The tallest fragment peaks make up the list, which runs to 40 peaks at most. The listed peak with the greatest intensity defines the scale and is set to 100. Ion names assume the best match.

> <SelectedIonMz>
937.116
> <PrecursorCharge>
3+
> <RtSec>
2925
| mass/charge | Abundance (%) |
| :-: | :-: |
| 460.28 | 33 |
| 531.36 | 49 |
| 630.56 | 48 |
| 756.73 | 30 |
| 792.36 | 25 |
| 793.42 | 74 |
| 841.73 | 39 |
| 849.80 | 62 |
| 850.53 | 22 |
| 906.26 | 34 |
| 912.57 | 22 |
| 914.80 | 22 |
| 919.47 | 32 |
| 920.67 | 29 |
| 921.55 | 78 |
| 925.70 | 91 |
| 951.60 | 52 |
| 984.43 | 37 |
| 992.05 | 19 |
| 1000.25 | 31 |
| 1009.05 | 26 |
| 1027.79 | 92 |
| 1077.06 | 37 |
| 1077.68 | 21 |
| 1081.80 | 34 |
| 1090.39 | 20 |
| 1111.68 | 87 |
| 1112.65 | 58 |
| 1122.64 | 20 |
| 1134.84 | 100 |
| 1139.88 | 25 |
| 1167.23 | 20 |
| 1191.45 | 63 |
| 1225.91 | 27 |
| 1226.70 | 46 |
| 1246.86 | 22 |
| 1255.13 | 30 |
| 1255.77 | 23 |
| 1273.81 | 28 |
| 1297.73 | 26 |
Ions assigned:
460.28	y4
531.36	y5
630.56	y6
793.42	y7
951.60	y9
1111.68	y10
1297.73	y11
792.36	y14^2+
906.26	y16^2+
984.43	y17^2+
1027.79	y18^2+
1077.06	y19^2+
1134.84	y20^2+
1191.45	y21^2+
1255.13	y22^2+
1226.70	b11
1009.05	b18^2+
1090.39	b19^2+
1139.88	b20^2+
1225.91	b22^2+
1273.81	b23-18^2+
849.80	y15^2+ or b15^2+
Candidate sequences:
  NGEQLDVSRLNGNDWC(cam)GTYVATIAR: confident
Modified residues: carbamidomethylation on C16 | Molecular formula: C118H185N37O41S | Theoretical neutral mass: 2808.3249 Da | Share of listed intensity explained: 63% | Cleavages seen: 16 of 24 | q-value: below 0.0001 | Precursor neutral mass: 2808.326 Da | Stretches of unproven order: N1-E3, L10-N11, G12-D14, G17-T18, I23-R25

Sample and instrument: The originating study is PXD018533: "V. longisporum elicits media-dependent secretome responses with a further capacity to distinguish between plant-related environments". Sample species: Verticillium longisporum. Recorded for this sample: strain: Vl43; material: culture supernatant (exoproteome); medium: simulated xylem medium; time: 4 days in test medium after 4 days pre-culture. Digest: trypsin. Mass spectrometer: LTQ Orbitrap Velos. Fragmentation method: CID. Fragment masses are of low resolution, good to about 0.5 m/z.